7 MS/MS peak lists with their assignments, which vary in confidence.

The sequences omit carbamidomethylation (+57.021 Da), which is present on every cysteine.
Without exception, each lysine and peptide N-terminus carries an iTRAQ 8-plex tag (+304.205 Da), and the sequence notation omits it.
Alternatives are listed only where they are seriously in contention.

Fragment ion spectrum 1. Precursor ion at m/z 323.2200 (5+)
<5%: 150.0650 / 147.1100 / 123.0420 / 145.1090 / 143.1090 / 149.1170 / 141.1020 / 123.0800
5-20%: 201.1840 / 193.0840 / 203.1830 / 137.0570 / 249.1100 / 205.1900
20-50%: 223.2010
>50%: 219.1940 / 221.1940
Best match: none found

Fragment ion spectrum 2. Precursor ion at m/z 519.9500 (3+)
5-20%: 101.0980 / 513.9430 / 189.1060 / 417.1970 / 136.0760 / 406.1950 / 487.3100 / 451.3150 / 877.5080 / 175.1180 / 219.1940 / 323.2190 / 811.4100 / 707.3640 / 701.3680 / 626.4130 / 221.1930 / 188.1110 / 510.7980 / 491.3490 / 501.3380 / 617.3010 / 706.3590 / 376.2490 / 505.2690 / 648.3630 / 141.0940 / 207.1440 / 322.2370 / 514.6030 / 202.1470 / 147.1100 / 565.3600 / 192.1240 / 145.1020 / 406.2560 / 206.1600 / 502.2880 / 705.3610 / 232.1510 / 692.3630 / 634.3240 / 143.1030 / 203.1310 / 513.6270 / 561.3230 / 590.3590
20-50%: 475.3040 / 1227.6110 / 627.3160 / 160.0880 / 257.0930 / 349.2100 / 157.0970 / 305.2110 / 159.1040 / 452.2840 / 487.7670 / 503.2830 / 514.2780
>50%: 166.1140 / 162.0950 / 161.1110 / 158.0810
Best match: AGQSYLSTDRR
Match confidence: likely, 65%
Ions assigned:
- y2(2+), 166.1140
- b9, 1227.6110
- intact tag, 305.2110
- p-NH3(3+), 514.2780
- p-H2O(3+), 513.9430
- int. LSTD, 417.1970
- Y immonium, 136.0760
- y1, 175.1180
- b5, 811.4100
- y5-NH3, 617.3010
- b1, 376.2490
- b4, 648.3630
- b10(2+), 692.3630
- y5, 634.3240
- b3, 561.3230

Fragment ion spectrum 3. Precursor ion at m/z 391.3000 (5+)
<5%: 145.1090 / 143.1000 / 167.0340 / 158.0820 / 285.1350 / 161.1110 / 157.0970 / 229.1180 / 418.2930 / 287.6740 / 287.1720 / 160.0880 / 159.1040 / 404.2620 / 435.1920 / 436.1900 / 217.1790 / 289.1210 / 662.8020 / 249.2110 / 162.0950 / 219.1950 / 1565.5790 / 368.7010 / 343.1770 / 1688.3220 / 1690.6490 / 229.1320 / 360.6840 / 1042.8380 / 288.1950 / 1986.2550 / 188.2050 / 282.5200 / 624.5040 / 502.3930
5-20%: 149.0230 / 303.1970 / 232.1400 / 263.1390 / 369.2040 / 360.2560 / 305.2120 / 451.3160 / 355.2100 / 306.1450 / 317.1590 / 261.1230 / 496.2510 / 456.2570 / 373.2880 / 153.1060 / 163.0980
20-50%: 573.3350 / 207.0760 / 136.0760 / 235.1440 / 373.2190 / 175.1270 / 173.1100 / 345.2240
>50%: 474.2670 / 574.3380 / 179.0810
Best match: no peptide assigned

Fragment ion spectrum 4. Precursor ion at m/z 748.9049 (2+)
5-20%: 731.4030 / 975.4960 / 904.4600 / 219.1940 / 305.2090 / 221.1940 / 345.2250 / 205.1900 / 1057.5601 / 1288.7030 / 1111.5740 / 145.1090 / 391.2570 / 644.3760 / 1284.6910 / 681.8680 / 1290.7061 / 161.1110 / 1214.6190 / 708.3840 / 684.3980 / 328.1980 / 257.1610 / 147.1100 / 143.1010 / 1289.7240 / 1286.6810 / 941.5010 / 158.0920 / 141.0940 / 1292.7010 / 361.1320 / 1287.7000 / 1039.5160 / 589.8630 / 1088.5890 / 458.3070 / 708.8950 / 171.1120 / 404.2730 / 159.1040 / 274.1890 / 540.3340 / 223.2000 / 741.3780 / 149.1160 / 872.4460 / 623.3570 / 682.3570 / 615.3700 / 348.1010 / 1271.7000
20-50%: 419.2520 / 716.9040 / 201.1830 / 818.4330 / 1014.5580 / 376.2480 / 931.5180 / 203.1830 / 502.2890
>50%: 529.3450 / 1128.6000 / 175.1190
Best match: ANEFSDIAVAR
Match confidence: likely, 80%
Ions assigned:
- y5, 529.3450
- y1, 175.1190
- b1, 376.2480
- y7, 731.4030
- y3, 345.2250
- y6, 644.3760
- y3-NH3, 328.1980
- y1-NH3, 158.0920

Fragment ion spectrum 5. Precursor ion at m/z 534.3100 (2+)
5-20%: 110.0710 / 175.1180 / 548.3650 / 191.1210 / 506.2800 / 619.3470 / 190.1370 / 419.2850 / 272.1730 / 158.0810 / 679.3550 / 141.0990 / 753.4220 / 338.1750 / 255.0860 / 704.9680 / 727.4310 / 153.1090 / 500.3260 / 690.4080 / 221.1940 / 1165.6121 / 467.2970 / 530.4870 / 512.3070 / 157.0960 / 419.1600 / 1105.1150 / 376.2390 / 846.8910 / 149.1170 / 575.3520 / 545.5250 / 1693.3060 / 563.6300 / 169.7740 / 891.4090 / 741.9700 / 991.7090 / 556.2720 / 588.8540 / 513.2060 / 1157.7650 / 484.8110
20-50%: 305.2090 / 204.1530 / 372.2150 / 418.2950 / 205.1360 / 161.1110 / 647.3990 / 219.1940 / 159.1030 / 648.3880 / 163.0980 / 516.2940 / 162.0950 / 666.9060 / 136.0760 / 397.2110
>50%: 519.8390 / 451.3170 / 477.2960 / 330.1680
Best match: no confident match

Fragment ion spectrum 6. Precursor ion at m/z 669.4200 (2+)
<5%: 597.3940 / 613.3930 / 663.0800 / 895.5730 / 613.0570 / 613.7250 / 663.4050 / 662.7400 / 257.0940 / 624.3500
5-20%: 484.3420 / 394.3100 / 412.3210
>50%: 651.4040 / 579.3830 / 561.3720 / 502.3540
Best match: none found

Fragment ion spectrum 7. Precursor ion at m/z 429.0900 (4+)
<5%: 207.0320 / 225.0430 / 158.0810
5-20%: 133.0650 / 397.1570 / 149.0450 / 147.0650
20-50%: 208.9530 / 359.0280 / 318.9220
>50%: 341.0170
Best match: not identified

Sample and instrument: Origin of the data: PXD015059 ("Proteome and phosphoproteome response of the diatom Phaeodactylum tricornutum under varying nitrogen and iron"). The sample was taken from Phaeodactylum tricornutum. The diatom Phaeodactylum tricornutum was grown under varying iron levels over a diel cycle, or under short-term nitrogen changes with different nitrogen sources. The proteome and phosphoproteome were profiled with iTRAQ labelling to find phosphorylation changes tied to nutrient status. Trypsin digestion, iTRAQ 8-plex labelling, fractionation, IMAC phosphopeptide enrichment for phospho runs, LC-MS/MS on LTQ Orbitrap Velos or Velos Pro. Enzyme: trypsin. The instrument in this experiment was LTQ Orbitrap Velos.